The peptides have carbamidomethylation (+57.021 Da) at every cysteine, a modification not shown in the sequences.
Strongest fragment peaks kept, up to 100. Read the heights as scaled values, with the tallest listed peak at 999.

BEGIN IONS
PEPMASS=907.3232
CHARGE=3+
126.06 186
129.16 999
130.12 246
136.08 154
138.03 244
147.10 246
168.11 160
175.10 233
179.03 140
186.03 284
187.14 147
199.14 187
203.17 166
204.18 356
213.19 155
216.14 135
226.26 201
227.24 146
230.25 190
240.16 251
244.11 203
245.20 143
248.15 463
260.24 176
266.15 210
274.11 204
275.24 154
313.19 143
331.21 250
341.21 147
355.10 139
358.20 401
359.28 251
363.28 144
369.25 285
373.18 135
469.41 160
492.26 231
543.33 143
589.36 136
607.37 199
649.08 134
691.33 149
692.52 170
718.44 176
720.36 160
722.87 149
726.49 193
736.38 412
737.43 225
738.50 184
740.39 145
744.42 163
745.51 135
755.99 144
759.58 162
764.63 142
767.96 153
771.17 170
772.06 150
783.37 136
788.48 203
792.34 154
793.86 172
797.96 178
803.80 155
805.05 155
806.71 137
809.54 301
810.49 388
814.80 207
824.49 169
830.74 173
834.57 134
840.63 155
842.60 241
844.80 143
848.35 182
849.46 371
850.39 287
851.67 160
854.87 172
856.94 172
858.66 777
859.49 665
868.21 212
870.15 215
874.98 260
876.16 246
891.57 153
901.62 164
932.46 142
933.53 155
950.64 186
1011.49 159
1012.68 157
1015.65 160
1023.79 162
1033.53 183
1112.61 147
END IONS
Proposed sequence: KSDGVKES[Phospho]S[Phospho]ES[Phospho]TNT[Phospho]TIEDEDTK
Certainty: 0.15
Other candidates: KSDGVKES[Phospho]S[Phospho]ES[Phospho]T[Phospho]NTTIEDEDTK (0.10); KSDGVKESS[Phospho]ES[Phospho]T[Phospho]NT[Phospho]TIEDEDTK (0.10); KSDGVKES[Phospho]SES[Phospho]T[Phospho]NT[Phospho]TIEDEDTK (0.10)
Too few site-determining ions to place the modification firmly.
Labelled peaks (best match):
147.10 → y1+
248.15 → y2+
363.28 → y3+
492.26 → y4+
607.37 → y5+
736.38 → y6+
849.46 → y7+
216.14 → b2+
331.21 → b3+
744.42 → b7+
858.66 → b21+++
129.16 → y1-H2O+
932.46 → y8-H2O+
1033.53 → y9-H3PO4+
199.14 → b2-NH3+
313.19 → b3-H2O+
874.98 → p-H3PO4+++
737.43 → y6+ M+1

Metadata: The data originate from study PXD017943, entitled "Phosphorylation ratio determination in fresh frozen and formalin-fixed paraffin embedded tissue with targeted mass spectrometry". Taxonomy: Homo sapiens. The sample: material: fresh frozen brain tissue; clinical group: normal brain. Acquisition was done on Orbitrap Fusion Lumos. Fragment masses are of low resolution, good to about 0.5 m/z.